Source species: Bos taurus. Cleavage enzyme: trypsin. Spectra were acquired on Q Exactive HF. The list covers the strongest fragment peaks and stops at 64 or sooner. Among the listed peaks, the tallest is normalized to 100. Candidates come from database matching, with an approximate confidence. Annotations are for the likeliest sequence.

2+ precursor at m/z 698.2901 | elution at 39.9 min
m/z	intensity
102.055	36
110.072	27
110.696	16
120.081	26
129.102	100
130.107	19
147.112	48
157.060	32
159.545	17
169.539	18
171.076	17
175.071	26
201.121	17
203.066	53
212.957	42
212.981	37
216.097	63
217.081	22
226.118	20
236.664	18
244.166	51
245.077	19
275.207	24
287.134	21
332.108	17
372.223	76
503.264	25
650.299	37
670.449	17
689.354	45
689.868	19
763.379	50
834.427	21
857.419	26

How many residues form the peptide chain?
Length: 12 residues.

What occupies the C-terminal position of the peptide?
Lysine (K)

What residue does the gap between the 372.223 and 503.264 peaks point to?
The peaks are 131.041 apart, matching methionine (M) with residue mass 131.040.

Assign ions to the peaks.
129.102 y1-H2O, 372.223 y3, 203.066 b2, 763.379 y6, 147.112 y1, 650.299 y5, 102.055 immonium E, 175.071 a2, 503.264 y4, 834.427 y7, 332.108 b3

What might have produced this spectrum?
SDEDDALM(+15.99)MPQK
Match probability: 0.95
Could also be: SDEDDALMM(+15.99)PQK (prob. 0.05)

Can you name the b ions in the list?
b2 and b3.